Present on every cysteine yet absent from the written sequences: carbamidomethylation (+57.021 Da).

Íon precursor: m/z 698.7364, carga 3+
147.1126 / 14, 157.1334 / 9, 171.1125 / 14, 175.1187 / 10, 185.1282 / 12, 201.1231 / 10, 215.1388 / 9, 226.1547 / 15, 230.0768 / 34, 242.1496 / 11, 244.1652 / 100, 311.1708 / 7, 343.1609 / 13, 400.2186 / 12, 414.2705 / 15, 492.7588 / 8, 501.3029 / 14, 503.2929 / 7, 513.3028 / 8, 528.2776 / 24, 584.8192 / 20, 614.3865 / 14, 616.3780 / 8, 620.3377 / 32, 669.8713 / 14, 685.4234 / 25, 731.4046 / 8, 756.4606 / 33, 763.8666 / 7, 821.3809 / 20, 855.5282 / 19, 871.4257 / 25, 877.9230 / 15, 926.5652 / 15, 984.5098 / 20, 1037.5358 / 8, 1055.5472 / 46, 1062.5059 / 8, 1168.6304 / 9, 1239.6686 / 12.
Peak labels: 147.1126 y1 +K; 244.1652 y2 +P; 414.2705 y4 +GI; 501.3029 y5 +S; 614.3865 y6 +L; 685.4234 y7 +A; 756.4606 y8 +A; 855.5282 y9 +V; 926.5652 y10 +A; 171.1125 b2 +IG; 871.4257 b11; 984.5098 b12 +L; 1055.5472 b13 +A; 1168.6304 b14 +L; 1239.6686 b15 +A; 226.1547 y2-H2O; 242.1496 y5-H2O^2+; 1037.5358 b13-H2O; 157.1334 LA-CO internal; 185.1282 LA internal; 201.1231 VT internal
Peptide call: IGVTGGSQGGGLALAVAALSGIPK (firm)
Mods: none | Monoisotopic mass: 2093.1845 Da | Mass error: +1.4 ppm | Explained intensity: 62% | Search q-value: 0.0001 | Source protein: Cephalosporin-C deacetylase (Cthe_3063, A3DJY0) | Organism: Acetivibrio thermocellus

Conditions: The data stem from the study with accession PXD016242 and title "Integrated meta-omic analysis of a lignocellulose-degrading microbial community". Experimental condition: organism: SEM1b microbial consortium (Ruminiclostridium thermocellum, Coprothermobacter proteolyticus, Methanothermobacter thermautotrophicus and others); material: cells from culture; medium: spruce cellulose medium; time: 13 h. Protease used: trypsin. The instrument in this experiment was Q Exactive; ions were fragmented by HCD.